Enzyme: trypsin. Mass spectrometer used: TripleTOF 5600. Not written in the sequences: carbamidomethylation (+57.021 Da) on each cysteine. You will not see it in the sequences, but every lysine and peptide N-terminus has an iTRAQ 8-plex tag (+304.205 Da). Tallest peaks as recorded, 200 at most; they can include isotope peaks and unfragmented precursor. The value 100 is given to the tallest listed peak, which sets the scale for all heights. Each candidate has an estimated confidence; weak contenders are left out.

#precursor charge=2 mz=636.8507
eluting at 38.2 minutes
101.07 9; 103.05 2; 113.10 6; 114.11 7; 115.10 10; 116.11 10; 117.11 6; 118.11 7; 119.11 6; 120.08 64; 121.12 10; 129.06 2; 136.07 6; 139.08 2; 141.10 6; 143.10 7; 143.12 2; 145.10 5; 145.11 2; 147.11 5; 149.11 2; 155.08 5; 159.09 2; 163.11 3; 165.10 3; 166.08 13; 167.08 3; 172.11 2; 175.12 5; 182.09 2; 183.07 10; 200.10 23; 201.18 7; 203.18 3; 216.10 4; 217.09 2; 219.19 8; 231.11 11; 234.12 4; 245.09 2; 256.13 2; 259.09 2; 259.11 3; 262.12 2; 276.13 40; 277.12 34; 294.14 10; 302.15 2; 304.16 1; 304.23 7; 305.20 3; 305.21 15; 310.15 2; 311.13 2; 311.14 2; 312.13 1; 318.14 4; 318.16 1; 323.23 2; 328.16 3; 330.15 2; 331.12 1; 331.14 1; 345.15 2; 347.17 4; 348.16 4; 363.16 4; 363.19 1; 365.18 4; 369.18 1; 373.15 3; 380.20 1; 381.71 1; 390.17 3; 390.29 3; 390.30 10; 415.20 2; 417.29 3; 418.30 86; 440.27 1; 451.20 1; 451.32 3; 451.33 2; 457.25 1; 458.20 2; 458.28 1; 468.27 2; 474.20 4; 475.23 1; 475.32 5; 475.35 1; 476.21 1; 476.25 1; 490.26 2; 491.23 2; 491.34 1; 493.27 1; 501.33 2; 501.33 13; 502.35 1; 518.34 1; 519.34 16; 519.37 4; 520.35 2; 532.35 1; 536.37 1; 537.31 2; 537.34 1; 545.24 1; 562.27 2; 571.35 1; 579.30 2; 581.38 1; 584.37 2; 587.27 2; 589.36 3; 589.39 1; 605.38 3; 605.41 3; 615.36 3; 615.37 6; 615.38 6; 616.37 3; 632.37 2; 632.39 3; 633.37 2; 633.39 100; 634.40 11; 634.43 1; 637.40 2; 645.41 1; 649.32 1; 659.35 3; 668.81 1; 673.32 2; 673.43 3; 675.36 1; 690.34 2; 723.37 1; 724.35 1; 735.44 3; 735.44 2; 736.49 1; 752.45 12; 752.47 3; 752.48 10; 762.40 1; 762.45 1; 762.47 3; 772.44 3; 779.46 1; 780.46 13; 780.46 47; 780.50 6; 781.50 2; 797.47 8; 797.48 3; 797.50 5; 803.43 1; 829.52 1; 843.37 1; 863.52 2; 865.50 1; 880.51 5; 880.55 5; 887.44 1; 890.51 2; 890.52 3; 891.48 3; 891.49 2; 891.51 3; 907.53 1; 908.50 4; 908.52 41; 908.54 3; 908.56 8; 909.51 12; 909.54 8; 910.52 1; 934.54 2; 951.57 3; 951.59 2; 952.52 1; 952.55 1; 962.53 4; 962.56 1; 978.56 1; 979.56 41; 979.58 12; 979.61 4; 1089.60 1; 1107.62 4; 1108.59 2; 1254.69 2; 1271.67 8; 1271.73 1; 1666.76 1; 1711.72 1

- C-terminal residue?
  Phenylalanine, written F.

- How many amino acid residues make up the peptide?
  8 residues.

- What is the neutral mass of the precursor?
  Result 1271.687 Da; calc: (m/z − 1.00728) × 2.

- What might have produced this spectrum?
  1. LTNFQAQF (prob. 0.99)

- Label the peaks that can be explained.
  633.39 b3; 418.30 b1; 979.56 b6; 908.52 b5; 276.13 y2-18; 277.12 y2-17; 519.34 b2; 305.21 tag ion; 780.46 b4; 501.33 b2-18; 166.08 y1; 116.11 tag reporter; 115.10 tag reporter; 390.30 a1; 294.14 y2; 121.12 tag reporter; 118.11 tag reporter; 114.11 tag reporter; 113.10 tag reporter; 117.11 tag reporter; 615.37 b3-18; 119.11 tag reporter; 348.16 y3-17; 234.12 internal NF-28; 962.53 b6-17; 1107.62 b7; 347.17 y3-18; 365.18 y3; 605.38 a3; 891.48 b5-17; 328.16 internal QAQ; 616.37 b3-17; 890.52 b5-18; 262.12 internal NF; 520.35 b2 iso1; 491.23 internal TNFQ; 491.34 a2; 476.21 y4-17; 762.45 b4-18; 1089.60 b7-18